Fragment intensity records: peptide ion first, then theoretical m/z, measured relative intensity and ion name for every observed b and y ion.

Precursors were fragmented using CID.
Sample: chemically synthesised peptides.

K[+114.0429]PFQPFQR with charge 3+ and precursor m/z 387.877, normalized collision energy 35
175.1190 2 y1+
244.1368 2 b3++
274.1530 89 y4++
303.1775 18 y2+
308.1661 97 b4++
340.1979 7 b2+
356.6925 7 b5++
411.7165 4 y6++
430.2267 16 b6++
450.2459 9 y3+
460.2429 6 y7++
487.2664 4 b3+
494.2560 3 b7++
547.2987 100 y4+
615.3250 30 b4+

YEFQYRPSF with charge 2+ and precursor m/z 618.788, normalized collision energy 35
253.1183 3 y2+
293.1132 59 b2+
350.1711 49 y3+
440.1816 16 b3+
472.7349 38 y7++
492.7323 4 b7++
506.2722 42 y4+
536.2484 18 b8++
537.2562 2 y8++
568.2402 19 b4+
669.3355 66 y5+
731.3035 16 b5+
797.3940 34 y6+
887.4046 74 b6+
944.4625 100 y7+
1071.4894 3 b8+
1073.5051 3 y8+

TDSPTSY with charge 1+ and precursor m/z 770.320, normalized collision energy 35
269.1132 3 y2+
304.1139 2 b3+
370.1609 2 y3+
401.1667 4 b4+
467.2137 100 y4+
502.2144 14 b5+
554.2457 50 y5+
589.2464 54 b6+

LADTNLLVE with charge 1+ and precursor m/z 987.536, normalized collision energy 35
515.2460 4 b5+
628.3301 19 b6+
741.4141 46 b7+
840.4825 100 b8+

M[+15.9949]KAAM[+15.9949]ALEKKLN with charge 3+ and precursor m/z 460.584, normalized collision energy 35
251.6710 1 y4++
276.1376 3 b2+
283.1273 2 b5++
318.6458 3 b6++
347.1747 2 b3+
372.7343 2 y6++
375.1879 8 b7++
408.2529 2 y7++
418.2119 10 b4+
439.7092 100 b8++
502.3347 2 y4+
503.7567 2 b9++
517.2892 8 y9++
552.8077 28 y10++
565.2473 2 b5+
567.8041 5 b10++
616.8552 11 y11++
624.3461 15 b11++
631.3774 6 y5+
636.2844 6 b6+
744.4614 1 y6+

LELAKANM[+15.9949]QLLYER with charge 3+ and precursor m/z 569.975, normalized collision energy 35
243.1339 13 b2+
356.2180 2 b3+
427.2551 1 b4+
444.2364 1 b8++
467.2249 9 y3+
484.7471 2 y7++
508.2657 6 b9++
541.7686 2 y8++
555.3501 3 b5+
580.3090 13 y4+
621.3497 5 b11++
641.3347 4 y10++
676.8532 16 y11++
693.3930 4 y5+
702.8814 1 b12++
733.3952 100 y12++
740.4301 2 b7+
797.9165 10 y13++
821.4516 2 y6+

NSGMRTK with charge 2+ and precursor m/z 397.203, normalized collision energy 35
147.1128 6 y1+
202.0822 33 b2+
248.1605 6 y2+
259.1037 11 b3+
296.6654 17 y5++
324.1501 6 b6++
340.1814 92 y6++
404.2616 11 y3+
535.3021 17 y4+
546.2453 6 b5+
592.3235 100 y5+
647.2930 11 b6+
679.3556 17 y6+